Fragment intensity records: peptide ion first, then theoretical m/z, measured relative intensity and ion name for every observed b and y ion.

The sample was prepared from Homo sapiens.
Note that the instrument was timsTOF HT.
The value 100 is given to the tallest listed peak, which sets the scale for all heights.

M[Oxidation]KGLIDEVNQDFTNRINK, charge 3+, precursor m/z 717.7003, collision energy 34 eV
261.156 100 y2
276.138 62 b2
374.240 87 y3
508.758 54 b9^2
559.327 90 b5
568.296 74 y9^2
572.787 61 b10^2
625.318 34 y10^2
630.300 74 b11^2
644.384 46 y5
674.354 46 b6
739.373 32 y12^2
745.432 29 y6
796.887 53 y13^2
803.397 32 b7
853.429 44 y14^2
889.431 43 b15^2
892.500 25 y7
902.465 51 b8
938.482 34 y16^2
945.973 47 b16^2
1002.529 42 y17^2
1007.527 33 y8
1135.585 37 y9
1249.628 28 y10
1348.697 55 y11

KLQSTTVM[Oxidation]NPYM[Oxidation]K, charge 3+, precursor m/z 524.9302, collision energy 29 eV
294.148 33 y2
408.175 100 y6^2
554.264 44 y4
558.325 32 b5
659.372 30 b6
668.307 96 y5
758.441 47 b7
815.343 46 y6

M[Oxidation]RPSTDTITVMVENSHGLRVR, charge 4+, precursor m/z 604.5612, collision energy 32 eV
304.144 13 b2
369.230 20 y6^2
403.179 53 b7^2
459.721 16 b8^2
469.768 21 y8^2
488.229 23 b4
510.245 30 b9^2
534.289 38 y9^2
583.823 50 y10^2
589.276 28 b5
600.394 19 y5
649.343 100 y11^2
698.878 60 y12^2
704.303 45 b6
749.401 99 y13^2
805.351 51 b7
805.943 40 y14^2
824.485 16 y7
856.467 17 y15^2
918.435 11 b8
938.528 22 y8
1019.483 10 b9
1118.551 11 b10
1166.639 11 y10
1249.592 16 b11

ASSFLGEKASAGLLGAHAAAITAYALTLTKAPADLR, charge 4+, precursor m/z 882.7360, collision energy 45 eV
288.203 55 y2
385.730 57 y7^2
492.795 31 y9^2
506.261 18 b5
563.282 34 b6
571.320 100 y5
599.861 57 y11^2
642.357 45 y6
666.862 36 b14^2
716.912 63 y13^2
752.430 34 y14^2
799.420 65 b17^2
834.939 38 b18^2
870.457 75 b19^2
871.500 17 y8
905.976 47 b20^2
966.052 32 y19^2
978.489 17 b10
984.584 26 y9
1013.042 21 b22^2
1034.581 34 y20^2
1048.560 20 b23^2
1070.100 55 y21^2
1085.631 23 y10
1098.610 32 y22^2
1130.092 46 b24^2
1198.715 16 y11
1222.153 37 b26^2

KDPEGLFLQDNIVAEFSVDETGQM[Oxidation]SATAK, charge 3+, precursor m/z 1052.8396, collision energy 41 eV
218.150 20 y2
319.198 66 y3
390.235 22 y4
455.719 31 y9^2
470.225 29 b4
477.267 51 y5
520.240 43 y10^2
527.246 25 b5
577.753 46 y11^2
624.302 77 y6
627.288 39 y12^2
629.309 41 b11^2
640.330 46 b6
670.804 38 y13^2
685.851 42 b12^2
735.385 16 b13^2
744.338 29 y14^2
752.361 57 y7
770.904 39 b14^2
787.398 72 b7
808.859 52 y15^2
809.382 100 y8
835.425 71 b15^2
844.378 45 y16^2
893.912 33 y17^2
900.483 18 b8
908.959 65 b16^2
910.430 56 y9
952.475 70 b17^2
1002.010 29 b18^2
1028.541 17 b9
1039.472 37 y10
1059.523 61 b19^2
1064.989 43 y20^2
1124.044 23 b20^2
1129.018 29 y21^2
1143.568 35 b10
1154.499 66 y11
1174.568 29 b21^2
1203.079 39 b22^2
1253.568 39 y12
1257.611 40 b11
1267.108 17 b23^2
1315.636 21 y24^2
1340.600 41 y13
1340.626 21 b24^2
1344.147 24 y25^2
1370.695 14 b12
1384.142 32 b25^2
1419.661 39 b26^2
1469.763 19 b13
1470.184 23 b27^2
1487.668 21 y14
1505.703 15 b28^2
1540.801 18 b14
1616.711 15 y15
1687.748 31 y16

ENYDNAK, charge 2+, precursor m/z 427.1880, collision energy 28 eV
218.150 83 y2
244.093 63 b2
332.193 63 y3
447.220 100 y4
610.283 70 y5
724.326 42 y6

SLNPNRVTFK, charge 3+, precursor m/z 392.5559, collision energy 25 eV
294.181 62 y2
395.229 62 y3
431.251 82 y7^2
488.272 91 y8^2
650.398 39 y5
682.363 65 b6
764.441 43 y6
861.494 100 y7
975.537 67 y8